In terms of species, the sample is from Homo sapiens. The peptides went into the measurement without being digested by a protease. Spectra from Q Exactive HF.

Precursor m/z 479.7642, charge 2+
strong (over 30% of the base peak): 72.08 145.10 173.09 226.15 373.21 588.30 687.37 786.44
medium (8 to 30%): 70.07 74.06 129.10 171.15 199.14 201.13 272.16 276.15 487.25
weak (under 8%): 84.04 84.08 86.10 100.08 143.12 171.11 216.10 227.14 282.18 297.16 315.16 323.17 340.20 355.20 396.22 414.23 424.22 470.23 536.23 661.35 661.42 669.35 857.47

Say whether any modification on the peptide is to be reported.
Modifications to report: none.

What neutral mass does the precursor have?
The value is 957.514 Da, the product of (m/z − 1.00728) and 2.

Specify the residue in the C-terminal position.
Glutamate, E.

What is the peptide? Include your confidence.
TAVVTNPKE (prob. 99%)

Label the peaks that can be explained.
ion	m/z
Imm-P	70.07
Imm-V	72.08
a1	74.06
Imm-E-H2O	84.04
Imm-K-NH3	84.08
internal-AV-CO	143.12
a2	145.10
internal-AV	171.11
internal-VV-CO	171.15
b2	173.09
internal-VV	199.14
internal-TN	216.10
internal-PK	226.15
b3	272.16
y2	276.15
internal-VTN-H2O	297.16
internal-VTN	315.16
internal-NPK	340.20
y3-H2O	355.20
y3	373.21
internal-VVTN	414.23
y4-NH3	470.23
y4	487.25
y5	588.30
y6-H2O	669.35
y6	687.37
y7	786.44
y8	857.47

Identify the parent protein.
Transthyretin (TTR, P02766), residues 139 to 147.

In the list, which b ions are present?
b2 and b3.

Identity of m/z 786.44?
At m/z 786.44 the ion is y7, which denotes the last 7 residues (VVTNPKE), charge 1+.

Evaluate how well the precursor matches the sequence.
The theoretical m/z is 479.7638, which gives an error of +0.8 ppm.